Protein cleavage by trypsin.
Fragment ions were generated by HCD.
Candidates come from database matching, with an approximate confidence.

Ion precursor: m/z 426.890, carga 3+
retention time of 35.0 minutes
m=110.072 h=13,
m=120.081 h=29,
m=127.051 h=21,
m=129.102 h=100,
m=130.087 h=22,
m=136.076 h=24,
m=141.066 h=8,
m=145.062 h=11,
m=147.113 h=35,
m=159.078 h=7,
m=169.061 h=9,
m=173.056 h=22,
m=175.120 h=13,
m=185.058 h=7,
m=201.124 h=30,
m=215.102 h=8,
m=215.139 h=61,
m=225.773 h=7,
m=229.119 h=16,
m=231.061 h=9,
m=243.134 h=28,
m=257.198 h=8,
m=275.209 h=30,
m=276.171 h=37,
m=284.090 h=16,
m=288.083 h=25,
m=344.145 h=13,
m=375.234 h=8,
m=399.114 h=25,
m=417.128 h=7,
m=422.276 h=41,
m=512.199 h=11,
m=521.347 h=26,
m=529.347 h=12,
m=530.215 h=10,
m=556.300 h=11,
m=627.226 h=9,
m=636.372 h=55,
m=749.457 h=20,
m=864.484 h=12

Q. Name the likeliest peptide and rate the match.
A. LEGDDLDVFKK
Confidence: 99%

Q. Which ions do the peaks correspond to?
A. 147.11 (y1), 275.21 (y2), 422.28 (y3), 521.35 (y4), 636.37 (y5), 749.46 (y6), 375.23 (y6++), 864.48 (y7), 243.13 (b2), 530.22 (b5), 129.10 (y1-H2O), 130.09 (y1-NH3), 257.20 (y2-H2O), 512.20 (b5-H2O), 215.14 (a2), 145.06 (internal GD-CO), 173.06 (internal GD), 201.12 (internal DL-CO), 215.10 (internal DV), 229.12 (internal DL), 231.06 (internal DD), 276.17 (internal FK), 288.08 (internal GDD), 344.15 (internal DDL), 417.13 (internal EGDD), 120.08 (imm. F)

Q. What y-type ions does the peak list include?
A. y1, y2, y3, y4, y5, y6 and y7.

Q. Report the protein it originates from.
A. Translationally-controlled tumor protein homolog (TCTP, Q8LRM8), residues 102 to 112 (not unique: other genes encoding it, 2).

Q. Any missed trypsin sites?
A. 1, namely after K10.